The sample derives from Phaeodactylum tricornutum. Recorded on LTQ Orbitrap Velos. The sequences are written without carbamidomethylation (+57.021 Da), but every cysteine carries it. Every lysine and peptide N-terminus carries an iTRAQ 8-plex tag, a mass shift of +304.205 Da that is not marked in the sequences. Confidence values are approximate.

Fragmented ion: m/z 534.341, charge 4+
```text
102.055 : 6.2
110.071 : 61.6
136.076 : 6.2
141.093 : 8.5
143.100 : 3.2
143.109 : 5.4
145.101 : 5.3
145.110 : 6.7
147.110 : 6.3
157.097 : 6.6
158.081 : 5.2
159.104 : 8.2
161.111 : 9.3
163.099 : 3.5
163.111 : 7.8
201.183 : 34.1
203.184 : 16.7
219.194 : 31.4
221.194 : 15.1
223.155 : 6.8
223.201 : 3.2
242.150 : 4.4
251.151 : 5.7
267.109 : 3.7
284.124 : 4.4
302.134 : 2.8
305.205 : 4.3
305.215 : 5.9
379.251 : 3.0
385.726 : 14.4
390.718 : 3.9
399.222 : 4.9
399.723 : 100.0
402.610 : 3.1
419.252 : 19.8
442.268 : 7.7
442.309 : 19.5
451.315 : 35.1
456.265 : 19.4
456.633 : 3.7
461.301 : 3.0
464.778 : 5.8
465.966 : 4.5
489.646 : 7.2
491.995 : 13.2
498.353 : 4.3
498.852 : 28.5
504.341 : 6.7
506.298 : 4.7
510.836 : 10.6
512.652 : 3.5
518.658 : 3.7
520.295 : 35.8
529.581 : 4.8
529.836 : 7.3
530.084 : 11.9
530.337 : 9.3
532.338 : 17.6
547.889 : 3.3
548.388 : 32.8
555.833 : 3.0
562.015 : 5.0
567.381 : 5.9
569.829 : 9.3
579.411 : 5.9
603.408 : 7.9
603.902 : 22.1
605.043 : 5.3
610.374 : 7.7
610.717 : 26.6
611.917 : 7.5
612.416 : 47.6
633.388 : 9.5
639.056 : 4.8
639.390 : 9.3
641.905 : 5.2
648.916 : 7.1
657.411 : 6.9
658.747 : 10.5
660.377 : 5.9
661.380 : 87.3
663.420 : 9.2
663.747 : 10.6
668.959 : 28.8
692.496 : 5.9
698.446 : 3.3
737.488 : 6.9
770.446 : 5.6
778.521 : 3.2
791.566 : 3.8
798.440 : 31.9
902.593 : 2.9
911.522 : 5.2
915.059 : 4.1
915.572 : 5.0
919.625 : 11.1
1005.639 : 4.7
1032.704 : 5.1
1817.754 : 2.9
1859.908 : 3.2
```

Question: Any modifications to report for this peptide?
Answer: Modifications to report: none.

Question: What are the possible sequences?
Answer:
1. NLEHIQVLKK (99%)

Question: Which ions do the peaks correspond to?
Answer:
imm(E) 102.055
imm(H) 110.071
internal HI-CO 223.155
internal IQ 242.150
internal HI 251.151
internal EH 267.109
intact tag 305.215
b4-H2O 2+ 390.718
b4 2+ 399.723
b1 419.252
y2 2+ 442.309
y1 451.315
b5 2+ 456.265
y7 3+ 491.995
y3 2+ 498.852
a2 504.341
b6 2+ 520.295
prec-H2O 4+ 529.836
prec-NH3 4+ 530.084
prec-NH3 4+ iso1 530.337
b2 532.338
y4 2+ 548.388
b9 3+ 562.015
b7 2+ 569.829
y5-NH3 2+ 603.902
y5 2+ 612.416
a3 633.388
b3 661.380
y6 2+ 668.959
y7 2+ 737.488
a4 770.446
b4 798.440
b5 911.522

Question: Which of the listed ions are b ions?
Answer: b1, b2, b3, b4, b5, b6, b7 and b9.

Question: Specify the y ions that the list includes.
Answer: y1, y2, y3, y4, y5, y6 and y7.

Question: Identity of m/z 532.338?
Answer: Ion b2 is the peak at m/z 532.338: the first 2 residues (NL), charge 1+.